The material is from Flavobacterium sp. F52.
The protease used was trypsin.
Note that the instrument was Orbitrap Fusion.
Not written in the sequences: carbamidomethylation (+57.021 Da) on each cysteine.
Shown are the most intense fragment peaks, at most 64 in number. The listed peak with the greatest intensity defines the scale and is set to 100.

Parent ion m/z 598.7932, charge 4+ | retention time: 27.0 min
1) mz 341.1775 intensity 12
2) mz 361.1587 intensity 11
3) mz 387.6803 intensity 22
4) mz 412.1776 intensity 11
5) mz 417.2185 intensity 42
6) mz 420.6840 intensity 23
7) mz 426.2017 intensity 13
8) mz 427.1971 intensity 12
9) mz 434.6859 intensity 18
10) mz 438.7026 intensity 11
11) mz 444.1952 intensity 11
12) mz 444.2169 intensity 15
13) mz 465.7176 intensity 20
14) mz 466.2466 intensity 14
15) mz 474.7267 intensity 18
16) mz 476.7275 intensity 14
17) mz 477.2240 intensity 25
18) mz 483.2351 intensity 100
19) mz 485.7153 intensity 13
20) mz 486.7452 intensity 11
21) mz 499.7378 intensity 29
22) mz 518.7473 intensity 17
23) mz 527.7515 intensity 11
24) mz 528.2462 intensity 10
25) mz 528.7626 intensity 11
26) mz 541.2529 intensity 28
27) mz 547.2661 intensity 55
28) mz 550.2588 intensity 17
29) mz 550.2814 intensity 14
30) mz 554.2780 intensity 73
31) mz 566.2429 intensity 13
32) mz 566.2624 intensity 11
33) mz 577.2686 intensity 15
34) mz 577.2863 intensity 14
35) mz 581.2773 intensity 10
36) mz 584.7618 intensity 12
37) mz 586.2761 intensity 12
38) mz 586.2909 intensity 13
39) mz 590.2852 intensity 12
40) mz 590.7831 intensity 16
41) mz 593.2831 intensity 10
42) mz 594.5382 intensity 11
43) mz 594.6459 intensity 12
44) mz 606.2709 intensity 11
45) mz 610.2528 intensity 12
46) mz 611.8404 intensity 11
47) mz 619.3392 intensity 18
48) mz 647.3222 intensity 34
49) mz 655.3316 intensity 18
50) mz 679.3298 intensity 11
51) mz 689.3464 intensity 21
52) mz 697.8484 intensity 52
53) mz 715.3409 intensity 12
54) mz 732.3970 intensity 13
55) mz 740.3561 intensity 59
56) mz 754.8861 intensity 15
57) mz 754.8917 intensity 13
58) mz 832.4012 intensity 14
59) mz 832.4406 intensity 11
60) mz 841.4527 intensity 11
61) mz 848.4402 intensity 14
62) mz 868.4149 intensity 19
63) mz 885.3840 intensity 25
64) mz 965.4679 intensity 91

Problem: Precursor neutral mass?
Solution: Subtract 1.00728 from the m/z and multiply the result by 4: 2391.144 Da.

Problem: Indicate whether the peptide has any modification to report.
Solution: None to report.

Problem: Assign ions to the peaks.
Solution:
y7^2: 483.2351
y7: 965.4679
y4: 554.2780
y5: 740.3561
y9^2: 547.2661
y12^2: 697.8484
y3: 417.2185
y11^2: 647.3222
b8^2: 499.7378
b9-H2O^2: 541.2529
b4-H2O: 477.2240
b7: 885.3840
y6: 868.4149
b7-NH3^2: 434.6859
y7-NH3^2: 474.7267
b9^2: 550.2588
b10-H2O^2: 590.7831
y6-NH3^2: 426.2017
int. QWHN: 566.2429
b5: 610.2528
precursor-NH3^4: 594.5382

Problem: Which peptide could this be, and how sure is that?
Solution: NDKHDFQLTVTGAPQWHNQR (0.99)

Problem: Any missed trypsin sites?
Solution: Uncut after K3; total 1.